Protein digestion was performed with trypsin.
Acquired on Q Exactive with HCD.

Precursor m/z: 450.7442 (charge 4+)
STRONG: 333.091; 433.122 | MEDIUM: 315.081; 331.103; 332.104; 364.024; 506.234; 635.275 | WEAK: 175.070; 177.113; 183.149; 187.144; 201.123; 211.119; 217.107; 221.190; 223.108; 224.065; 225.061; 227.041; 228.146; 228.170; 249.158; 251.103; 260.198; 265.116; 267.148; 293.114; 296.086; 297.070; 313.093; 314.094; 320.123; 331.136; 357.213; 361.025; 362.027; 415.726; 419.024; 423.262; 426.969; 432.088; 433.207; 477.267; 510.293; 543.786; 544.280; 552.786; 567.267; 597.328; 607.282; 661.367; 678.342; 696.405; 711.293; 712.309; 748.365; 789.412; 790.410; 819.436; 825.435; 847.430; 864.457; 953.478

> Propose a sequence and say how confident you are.
1. ARYDEIVKEVSSYLK | 0.99

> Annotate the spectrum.
260.198 y2 +LK; 423.262 y3 +Y; 510.293 y4 +S; 597.328 y5 +S; 696.405 y6 +V; 825.435 y7 +E; 477.267 y8++ +K; 228.146 b2 +AR; 506.234 b4 +YD; 635.275 b5 +E; 748.365 b6 +I; 847.430 b7 +V; 552.786 b9++ +KE; 211.119 b2-NH3; 543.786 b9-H2O++; 544.280 b9-NH3++; 607.282 a5; 819.436 a7; 357.213 int(VKE)